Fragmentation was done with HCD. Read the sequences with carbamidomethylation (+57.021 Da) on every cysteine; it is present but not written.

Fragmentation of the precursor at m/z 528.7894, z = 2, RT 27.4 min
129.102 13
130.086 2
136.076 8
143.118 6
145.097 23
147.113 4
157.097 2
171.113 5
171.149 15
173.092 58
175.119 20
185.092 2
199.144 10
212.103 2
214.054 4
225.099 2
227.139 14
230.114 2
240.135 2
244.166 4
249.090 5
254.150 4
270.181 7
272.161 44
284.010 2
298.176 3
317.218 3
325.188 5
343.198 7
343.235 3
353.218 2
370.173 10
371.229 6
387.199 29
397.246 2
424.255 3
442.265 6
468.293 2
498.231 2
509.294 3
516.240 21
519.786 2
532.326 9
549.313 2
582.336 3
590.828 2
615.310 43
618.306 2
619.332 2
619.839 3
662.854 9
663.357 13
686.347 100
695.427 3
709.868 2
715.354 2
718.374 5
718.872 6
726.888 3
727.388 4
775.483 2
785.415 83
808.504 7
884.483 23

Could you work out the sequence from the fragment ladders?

Precursor neutral mass is 1055.564 Da (m/z 528.7894, charge state 2+).

Series: y; read from: C-terminus; start: water plus a proton (19.018):
y1 175.119: +156.101 = R
y3 387.199: +212.080 = perhaps D + P (order unknown)
y4 516.240: +129.041 = E
y5 615.310: +99.070 = V
y6 686.347: +71.037 = A
y7 785.415: +99.068 = V
y8 884.483: +99.068 = V
Whole peptide (MH+) minus the last y ion: 172.09 = perhaps A + T (order unknown)

b ladder, read from the N-terminal end, beginning with a proton (1.007):
b2 173.092: +172.085 = perhaps A + T (order unknown)
b3 272.161: +99.069 = V
b4 371.229: +99.068 = V
b5 442.265: +71.036 = A

These singly charged ions give only part of the sequence: [172.085]VVAVE[212.080]R.

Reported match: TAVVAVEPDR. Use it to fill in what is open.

- TA: calculated 172.085, observed 172.085
- PD: calculated 212.080, observed 212.080
The peptide's calculated mass is 1055.561 Da.

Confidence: 99%
Assigned peaks: 143.118 (int AV-CO); 145.097 (a2); 171.113 (int AV); 171.149 (int VV-CO); 173.092 (b2); 175.119 (y1); 199.144 (int VV); 244.166 (a3); 254.150 (b3-H2O); 270.181 (int AVV); 272.161 (b3); 343.235 (a4); 353.218 (b4-H2O); 370.173 (y3-NH3); 371.229 (b4); 387.199 (y3); 424.255 (b5-H2O); 442.265 (b5); 498.231 (y4-H2O); 516.240 (y4); 519.786 (prec-H2O^2+); 615.310 (y5); 686.347 (y6); 785.415 (y7); 884.483 (y8)